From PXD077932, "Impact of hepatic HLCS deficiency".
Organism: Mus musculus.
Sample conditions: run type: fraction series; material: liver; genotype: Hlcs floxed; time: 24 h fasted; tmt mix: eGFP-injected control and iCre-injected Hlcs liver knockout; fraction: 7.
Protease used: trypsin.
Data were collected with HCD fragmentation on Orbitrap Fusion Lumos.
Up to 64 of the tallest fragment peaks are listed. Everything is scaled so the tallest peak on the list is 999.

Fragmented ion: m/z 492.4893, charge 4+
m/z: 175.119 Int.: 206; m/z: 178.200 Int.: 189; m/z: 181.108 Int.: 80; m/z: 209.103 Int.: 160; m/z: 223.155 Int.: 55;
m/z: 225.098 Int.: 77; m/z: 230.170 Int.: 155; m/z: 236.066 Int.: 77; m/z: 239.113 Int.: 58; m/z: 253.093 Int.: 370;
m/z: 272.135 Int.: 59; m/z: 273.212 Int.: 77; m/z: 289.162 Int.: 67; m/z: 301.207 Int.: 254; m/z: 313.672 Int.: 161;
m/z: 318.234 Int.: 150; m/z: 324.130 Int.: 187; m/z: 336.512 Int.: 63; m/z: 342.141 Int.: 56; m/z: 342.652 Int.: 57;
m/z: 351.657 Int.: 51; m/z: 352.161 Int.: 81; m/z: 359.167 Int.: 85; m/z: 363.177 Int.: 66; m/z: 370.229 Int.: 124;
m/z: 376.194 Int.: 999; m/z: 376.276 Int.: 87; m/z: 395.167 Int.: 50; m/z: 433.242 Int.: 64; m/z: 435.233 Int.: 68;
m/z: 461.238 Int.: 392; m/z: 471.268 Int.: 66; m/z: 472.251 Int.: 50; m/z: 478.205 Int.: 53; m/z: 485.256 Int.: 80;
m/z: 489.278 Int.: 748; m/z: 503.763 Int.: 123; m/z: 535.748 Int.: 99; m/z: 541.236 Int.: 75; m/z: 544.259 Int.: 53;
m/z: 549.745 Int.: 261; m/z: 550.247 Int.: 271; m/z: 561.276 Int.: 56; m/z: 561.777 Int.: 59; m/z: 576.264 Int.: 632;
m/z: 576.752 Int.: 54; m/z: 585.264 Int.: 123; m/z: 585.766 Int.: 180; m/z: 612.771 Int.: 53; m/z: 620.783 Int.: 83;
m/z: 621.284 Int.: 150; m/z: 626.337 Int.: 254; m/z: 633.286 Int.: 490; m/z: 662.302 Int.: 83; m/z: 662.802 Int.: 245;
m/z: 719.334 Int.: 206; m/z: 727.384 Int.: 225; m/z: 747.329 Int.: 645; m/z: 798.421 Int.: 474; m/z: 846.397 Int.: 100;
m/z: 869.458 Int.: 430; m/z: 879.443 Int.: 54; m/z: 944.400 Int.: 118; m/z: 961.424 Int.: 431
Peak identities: 175.119: y1, 289.162: y2, 376.194: y3, 489.278: y4, 626.337: y5, 313.672: y5++, 727.384: y6, 798.421: y7, 869.458: y8, 435.233: y8++, 503.763: y9++, 561.276: y10++, 301.207: b1, 461.238: b2, 576.264: b3, 633.286: b4, 747.329: b5, 846.397: b6, 961.424: b7, 549.745: b8++, 585.264: b9++, 620.783: b10++, 272.135: y2-NH3, 359.167: y3-NH3, 471.268: y4-H2O, 472.251: y4-NH3, 944.400: b7-NH3, 541.236: b8-NH3++, 576.752: b9-NH3++, 662.302: b11-H2O++, 273.212: a1, 433.242: a2, 719.334: a5, 181.108: internal HA-CO, 209.103: internal HA, 225.098: internal DH-CO, 239.113: internal TH, 253.093: internal DH, 324.130: internal DHA, 352.161: internal VDH, 395.167: internal DHAA, 230.170: intact tag, 550.247: b8++ isotope, 561.777: y10++ isotope
Interpretation: [TMT6plex]-AC[Carbamidomethyl]DGNVDHAATHISNR (high)
Modifications: a TMT 6/10/11-plex tag on the N-terminus and carbamidomethylation on C2
Chemical formula: C76[13C]4H128N27[15N]O28S
Calculated mass: 1965.9278 Da
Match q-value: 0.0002
Protein: NEDD8 ultimate buster 1 (Nub1, P54729)
Taxon: Mus musculus
Measured neutral mass: 1965.928 Da
Residues whose order the peaks leave open: none